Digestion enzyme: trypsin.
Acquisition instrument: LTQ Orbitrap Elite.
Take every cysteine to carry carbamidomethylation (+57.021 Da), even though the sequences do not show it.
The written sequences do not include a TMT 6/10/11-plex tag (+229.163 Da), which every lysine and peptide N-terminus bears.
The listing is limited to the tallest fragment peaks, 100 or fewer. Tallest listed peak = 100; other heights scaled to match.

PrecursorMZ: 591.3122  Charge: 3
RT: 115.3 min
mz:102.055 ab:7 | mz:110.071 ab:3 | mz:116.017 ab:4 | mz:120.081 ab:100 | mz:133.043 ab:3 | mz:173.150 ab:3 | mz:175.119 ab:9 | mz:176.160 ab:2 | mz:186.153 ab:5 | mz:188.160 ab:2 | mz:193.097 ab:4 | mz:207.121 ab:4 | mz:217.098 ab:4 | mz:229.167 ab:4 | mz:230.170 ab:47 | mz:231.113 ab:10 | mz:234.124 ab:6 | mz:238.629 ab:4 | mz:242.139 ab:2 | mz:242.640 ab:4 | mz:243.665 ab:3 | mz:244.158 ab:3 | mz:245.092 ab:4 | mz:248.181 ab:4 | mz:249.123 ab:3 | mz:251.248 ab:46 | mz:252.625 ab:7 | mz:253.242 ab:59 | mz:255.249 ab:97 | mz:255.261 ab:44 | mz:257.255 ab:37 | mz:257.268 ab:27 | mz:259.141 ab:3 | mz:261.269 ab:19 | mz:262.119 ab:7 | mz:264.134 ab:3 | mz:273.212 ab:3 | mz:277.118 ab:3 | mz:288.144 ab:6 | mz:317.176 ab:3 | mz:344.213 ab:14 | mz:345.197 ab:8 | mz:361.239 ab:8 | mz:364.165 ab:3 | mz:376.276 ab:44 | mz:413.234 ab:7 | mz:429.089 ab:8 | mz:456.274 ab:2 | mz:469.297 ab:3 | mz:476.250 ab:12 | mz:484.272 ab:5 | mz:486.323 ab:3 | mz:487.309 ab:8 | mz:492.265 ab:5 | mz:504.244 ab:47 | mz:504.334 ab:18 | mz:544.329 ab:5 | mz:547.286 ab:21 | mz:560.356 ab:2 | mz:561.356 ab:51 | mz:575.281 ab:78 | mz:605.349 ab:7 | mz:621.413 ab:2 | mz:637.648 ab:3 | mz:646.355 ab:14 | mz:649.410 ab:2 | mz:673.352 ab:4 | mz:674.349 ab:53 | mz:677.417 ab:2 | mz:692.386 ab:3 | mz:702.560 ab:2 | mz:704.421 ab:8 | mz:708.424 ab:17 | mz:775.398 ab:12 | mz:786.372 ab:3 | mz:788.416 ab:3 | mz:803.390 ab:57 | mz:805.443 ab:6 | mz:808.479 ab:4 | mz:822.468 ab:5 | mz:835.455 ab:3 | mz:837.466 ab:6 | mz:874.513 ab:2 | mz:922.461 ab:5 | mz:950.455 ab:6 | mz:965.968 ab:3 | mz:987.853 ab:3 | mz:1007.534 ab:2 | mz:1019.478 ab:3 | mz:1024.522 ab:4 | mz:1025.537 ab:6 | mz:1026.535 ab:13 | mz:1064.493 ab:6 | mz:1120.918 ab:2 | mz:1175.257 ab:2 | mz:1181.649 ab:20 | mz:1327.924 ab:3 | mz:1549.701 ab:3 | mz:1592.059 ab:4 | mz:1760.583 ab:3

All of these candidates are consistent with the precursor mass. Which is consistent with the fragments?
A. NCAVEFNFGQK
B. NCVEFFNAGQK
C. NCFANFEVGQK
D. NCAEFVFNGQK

A
Matched b and y ions by option: 11 for A, 5 for B, 5 for C and 8 for D.

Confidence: near certain
Identified fragments:
102.06: imm E
120.08: imm F
133.04: imm C(cam)
230.17: tag ion
234.12: internal-FN-28
244.16: y2-17^2
249.12: internal-EF-28
262.12: internal-FN
277.12: internal-EF
344.21: b1
376.28: y1
476.25: a2
486.32: y2-18
487.31: y2-17
504.24: b2
504.33: y2
544.33: y3-17
547.29: a3
561.36: y3
575.28: b3
646.36: a4
674.35: b4
708.42: y4
775.40: a5
786.37: b5-17
803.39: b5
805.44: y5-17
822.47: y5
922.46: a6
950.46: b6
Probable second peptide in the scan: DFIVMATR (2+, m/z 591.33): y1 175.12, b2 492.27, b3 605.35, b4 704.42, b5 835.46, y7 837.47